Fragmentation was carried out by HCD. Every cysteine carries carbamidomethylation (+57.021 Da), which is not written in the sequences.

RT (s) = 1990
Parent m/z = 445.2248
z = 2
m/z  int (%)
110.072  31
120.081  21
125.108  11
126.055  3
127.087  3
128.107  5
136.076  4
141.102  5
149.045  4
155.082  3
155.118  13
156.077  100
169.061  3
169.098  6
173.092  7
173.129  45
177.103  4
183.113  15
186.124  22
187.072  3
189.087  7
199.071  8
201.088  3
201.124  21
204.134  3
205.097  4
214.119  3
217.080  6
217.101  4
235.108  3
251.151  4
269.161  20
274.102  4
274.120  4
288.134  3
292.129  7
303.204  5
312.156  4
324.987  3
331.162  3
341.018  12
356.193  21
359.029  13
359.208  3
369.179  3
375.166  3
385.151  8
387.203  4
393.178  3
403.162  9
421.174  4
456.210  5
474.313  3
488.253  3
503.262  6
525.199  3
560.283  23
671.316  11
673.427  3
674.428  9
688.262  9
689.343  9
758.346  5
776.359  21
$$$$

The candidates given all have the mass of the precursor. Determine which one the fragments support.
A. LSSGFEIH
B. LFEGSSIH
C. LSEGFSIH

(C)

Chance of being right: 99%
Peak labels:
ion	m/z
y1	156.077
a2	173.129
immonium H	110.072
y5	560.283
y7	776.359
b2	201.124
immonium F	120.081
y3	356.193
y2	269.161
b2-18	183.113
y6-18	671.316
int. SE-18	199.071
int. GFS	292.129
int. SE-28	189.087
y4	503.262
int. SE	217.080
y7-18	758.346
int. SEGF	421.174
int. SEG	274.102
b3-18	312.156
int. GFS-18	274.120
int. GF	205.097
int. GF-28	177.103
y2-18	251.151
b4-18	369.179
int. FS	235.108
int. EG-18	169.061
int. EG	187.072